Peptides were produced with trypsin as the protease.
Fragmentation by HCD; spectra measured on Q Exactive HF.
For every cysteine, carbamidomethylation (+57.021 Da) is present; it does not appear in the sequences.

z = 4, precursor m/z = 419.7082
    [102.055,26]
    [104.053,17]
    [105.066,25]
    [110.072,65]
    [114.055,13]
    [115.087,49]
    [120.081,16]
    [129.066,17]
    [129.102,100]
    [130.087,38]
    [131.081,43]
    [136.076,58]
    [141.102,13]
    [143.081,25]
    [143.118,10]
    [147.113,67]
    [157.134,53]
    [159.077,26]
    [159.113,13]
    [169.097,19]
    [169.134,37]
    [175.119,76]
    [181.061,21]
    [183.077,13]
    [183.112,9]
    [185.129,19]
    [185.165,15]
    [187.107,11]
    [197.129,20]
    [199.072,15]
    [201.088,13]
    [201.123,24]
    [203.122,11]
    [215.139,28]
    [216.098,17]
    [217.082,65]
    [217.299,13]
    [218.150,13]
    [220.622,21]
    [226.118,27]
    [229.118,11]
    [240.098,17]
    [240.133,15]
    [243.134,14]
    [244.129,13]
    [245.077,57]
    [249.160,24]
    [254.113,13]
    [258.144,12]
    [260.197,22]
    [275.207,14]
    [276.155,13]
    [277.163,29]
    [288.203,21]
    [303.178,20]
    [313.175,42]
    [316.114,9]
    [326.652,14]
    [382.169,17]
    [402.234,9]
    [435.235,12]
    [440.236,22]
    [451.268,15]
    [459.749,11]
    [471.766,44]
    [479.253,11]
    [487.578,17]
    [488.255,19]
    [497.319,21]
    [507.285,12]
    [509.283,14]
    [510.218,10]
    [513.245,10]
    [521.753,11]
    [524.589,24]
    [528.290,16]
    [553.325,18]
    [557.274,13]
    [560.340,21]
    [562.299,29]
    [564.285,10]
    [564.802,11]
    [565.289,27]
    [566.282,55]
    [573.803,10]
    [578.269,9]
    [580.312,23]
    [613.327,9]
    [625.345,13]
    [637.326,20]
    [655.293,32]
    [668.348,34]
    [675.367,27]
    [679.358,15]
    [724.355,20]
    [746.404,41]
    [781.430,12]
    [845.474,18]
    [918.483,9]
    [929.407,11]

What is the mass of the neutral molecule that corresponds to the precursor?
It is 1674.804 Da, since (m/z − 1.00728) × 4 gives that value.

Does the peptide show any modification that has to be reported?
The answer is no.

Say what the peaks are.
y1 +R = 175.119 | y2 +Q = 303.178 | y3 +H = 440.236 | y3++ = 220.622 | y4 +L = 553.325 | y4++ = 277.163 | y5 +D = 668.348 | y6 +L = 781.430 | y7 +H = 918.483 | y7++ = 459.749 | y11+++ = 487.578 | b2 +SQ = 216.098 | b2-NH3 = 199.072 | immonium E = 102.055 | immonium H = 110.072

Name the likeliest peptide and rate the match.
SQERPCHLDLHQR, high, 99%
Further peaks fit a co-eluting peptide: DEAPVADGVEKK [z=3] - y1 = 147.113 | b2 = 245.077 | y2 = 275.207 | b3 = 316.114 | y5 = 560.340 | y6 = 675.367 | y7 = 746.404 | y8 = 845.474